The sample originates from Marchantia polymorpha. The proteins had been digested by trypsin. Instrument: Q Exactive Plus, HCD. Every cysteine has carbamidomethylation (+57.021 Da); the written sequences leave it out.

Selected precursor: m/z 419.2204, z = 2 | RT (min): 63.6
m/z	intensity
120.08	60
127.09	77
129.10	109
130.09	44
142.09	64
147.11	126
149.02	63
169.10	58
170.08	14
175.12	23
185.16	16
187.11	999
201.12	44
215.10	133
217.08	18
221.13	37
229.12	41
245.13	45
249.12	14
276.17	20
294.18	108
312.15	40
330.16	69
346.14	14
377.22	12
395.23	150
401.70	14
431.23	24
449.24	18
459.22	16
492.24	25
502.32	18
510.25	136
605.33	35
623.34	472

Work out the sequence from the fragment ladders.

The uncharged mass of the precursor at m/z 419.2204 (2+) is 836.426 Da.

y series, read from the C-terminus, starting from water plus a proton (19.018):
y1 147.11: +128.09 = K
y2 294.18: +147.07 = F
y3 395.23: +101.05 = T
y4 510.25: +115.02 = D
y5 623.34: +113.09 = L/I
How far from the last y ion to MH+? 214.09 = a gap that fits D + V (order open)

What the steps support is [214.09 Da]LDTFK; they leave the rest open. Any L could be I.

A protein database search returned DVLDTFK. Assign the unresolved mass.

The gap of 214.09 is DV, calculated 214.095.
Whole peptide: calculated 836.428 Da, measured 836.426.

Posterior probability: 0.99
Fragment matches:
120.08,immonium F
129.10,y1-H2O
130.09,y1-NH3
147.11,y1
187.11,a2
201.12,internal-LD-CO
215.10,b2
217.08,internal-DT
221.13,internal-TF-CO
229.12,internal-LD
249.12,internal-TF
276.17,y2-H2O
294.18,y2
312.15,internal-LDT-H2O
330.16,internal-LDT
377.22,y3-H2O
395.23,y3
492.24,y4-H2O
510.25,y4
605.33,y5-H2O
623.34,y5